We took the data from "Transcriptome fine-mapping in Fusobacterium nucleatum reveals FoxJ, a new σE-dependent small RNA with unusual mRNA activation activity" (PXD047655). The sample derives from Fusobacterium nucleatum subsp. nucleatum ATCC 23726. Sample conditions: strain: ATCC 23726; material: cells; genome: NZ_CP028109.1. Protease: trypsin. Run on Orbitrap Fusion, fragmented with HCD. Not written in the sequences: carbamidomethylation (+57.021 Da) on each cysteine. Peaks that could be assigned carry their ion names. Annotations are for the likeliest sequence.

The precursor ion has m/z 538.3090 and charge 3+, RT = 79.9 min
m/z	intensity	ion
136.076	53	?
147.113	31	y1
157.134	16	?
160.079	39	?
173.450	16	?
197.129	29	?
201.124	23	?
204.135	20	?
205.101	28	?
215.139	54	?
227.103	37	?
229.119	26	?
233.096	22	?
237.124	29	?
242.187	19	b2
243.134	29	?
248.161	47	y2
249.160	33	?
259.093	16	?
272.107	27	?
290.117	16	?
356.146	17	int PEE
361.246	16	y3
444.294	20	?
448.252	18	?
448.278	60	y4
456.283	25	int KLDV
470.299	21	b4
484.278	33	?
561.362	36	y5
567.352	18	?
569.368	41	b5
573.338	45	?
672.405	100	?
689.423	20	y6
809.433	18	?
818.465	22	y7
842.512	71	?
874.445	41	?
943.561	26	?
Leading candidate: LKLDVPEEQISLTK
Estimated confidence: secure, 99%
PTMs: none; Elemental formula: C72H125N17O24; Calculated mass: 1611.9083 Da; Precursor mass error: -2.0 ppm; Backbone bonds with an ion: 10 of 13; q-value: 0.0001